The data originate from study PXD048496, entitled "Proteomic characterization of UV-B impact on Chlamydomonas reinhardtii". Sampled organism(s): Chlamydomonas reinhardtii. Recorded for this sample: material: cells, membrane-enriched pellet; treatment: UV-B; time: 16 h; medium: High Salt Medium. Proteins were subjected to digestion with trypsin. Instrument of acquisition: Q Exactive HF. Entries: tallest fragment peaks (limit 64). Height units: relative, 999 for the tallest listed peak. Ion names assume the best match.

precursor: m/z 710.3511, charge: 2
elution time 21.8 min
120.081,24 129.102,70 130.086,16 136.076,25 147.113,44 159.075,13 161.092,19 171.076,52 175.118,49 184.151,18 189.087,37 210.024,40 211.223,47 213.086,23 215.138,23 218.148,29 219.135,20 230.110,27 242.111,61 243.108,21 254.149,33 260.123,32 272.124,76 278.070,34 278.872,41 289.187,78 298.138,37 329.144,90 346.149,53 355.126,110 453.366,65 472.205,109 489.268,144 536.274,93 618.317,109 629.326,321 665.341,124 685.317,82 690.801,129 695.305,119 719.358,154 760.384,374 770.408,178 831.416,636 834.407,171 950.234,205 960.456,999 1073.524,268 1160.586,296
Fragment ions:
ion	m/z
y1-H2O	129.102
y1-NH3	130.086
y1	147.113
int SA	159.075
a2	161.092
b2-H2O	171.076
b2	189.087
y2	218.148
b3-H2O	242.111
b3	260.123
int EAA	272.124
y3	289.187
b4-H2O	329.144
y5	489.268
y6	618.317
y8	760.384
y9	831.416
y10	960.456
y12	1160.586
Best hit: TSASLEAAAEAEAAK (99%)
Mods: none
Molecular formula: C58H98N16O25
Theoretical neutral mass: 1418.6889 Da
Intensity explained: 55%
Bond coverage: 10 of 14
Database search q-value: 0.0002
Protein match: Uncharacterized protein (CHLRE_06g278098v5, A0A2K3DNT9)
Protein's organism: Chlamydomonas reinhardtii
Measured neutral mass: 1418.688 Da
Stretches of unproven order: T1-S2, S4-L5, A11-E12